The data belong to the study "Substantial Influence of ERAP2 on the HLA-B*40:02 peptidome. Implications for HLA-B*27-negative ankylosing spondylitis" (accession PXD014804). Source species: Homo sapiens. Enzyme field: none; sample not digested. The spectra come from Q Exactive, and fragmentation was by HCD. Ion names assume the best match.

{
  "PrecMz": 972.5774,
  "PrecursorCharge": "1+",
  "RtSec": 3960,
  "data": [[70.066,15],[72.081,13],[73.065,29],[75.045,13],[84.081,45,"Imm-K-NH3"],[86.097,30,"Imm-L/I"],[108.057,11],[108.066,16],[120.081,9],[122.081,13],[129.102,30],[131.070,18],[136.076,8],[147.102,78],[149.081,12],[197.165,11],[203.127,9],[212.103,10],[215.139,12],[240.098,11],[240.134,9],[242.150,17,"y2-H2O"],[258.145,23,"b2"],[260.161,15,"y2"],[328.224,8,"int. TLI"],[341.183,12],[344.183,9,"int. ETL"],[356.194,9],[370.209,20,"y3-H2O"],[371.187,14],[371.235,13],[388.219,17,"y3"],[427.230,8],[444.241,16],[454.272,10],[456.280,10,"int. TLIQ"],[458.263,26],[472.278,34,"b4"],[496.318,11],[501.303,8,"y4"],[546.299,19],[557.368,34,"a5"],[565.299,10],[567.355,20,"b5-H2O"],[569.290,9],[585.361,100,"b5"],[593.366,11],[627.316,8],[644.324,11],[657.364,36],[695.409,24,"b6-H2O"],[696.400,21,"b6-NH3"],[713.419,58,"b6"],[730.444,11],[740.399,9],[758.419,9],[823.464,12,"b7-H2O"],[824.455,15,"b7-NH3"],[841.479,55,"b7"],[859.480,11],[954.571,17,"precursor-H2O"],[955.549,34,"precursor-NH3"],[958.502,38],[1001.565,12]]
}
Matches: {"KETLIQQL": "confident, 99%"}
Mods: none | Formula: C43H77N11O14 | Calculated mass: 971.5651 Da | Matched intensity: 49% | Bonds covered: 5 of 7 | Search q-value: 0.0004 | Source protein: Kinesin-like protein KIF20B (KIF20B, Q96Q89) | Observed mass: 971.570 Da | Order not fixed by the main ion series: K1-E2, T3-L4